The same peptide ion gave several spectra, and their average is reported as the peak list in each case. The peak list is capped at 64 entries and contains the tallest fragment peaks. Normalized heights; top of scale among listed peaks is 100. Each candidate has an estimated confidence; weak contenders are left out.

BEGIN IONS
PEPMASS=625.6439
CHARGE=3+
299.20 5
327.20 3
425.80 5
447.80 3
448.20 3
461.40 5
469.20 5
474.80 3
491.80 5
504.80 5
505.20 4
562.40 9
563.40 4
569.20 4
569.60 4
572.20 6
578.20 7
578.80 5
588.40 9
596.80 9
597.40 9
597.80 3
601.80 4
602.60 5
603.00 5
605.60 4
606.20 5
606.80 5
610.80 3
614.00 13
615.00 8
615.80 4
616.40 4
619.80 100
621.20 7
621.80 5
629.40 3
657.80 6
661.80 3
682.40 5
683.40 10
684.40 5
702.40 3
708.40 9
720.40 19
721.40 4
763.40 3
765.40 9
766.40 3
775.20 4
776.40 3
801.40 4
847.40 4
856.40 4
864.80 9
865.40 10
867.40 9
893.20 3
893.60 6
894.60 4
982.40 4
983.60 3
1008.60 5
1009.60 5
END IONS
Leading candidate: YYKVEPLDFTGTDAQK - very high, 99%
Calculated mass: 1873.9098 Da
Share of listed intensity explained: 50%
Cleavages seen: 9 of 15
Residues the ladder does not order: K3-E5, P6-L7, T10-G11, A14-Q15
Assigned peaks:
- y4, 461.40
- y5, 562.40
- y7, 720.40
- y8, 867.40
- y9 2+, 491.80
- y11 2+, 596.80
- b2, 327.20
- b5, 683.40
- b7, 893.60
- b8, 1008.60
- b8 2+, 504.80
- b13 2+, 765.40
- b15 2+, 865.40
- a2, 299.20
- precursor-H2O 3+, 619.80
- y5 isotope, 563.40
- b5 isotope, 684.40
- y7 isotope, 721.40
- b7 isotope, 894.60

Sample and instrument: The specimen is from Danio rerio. Fragmentation used: CID. Fragment tolerance: 0.5 m/z.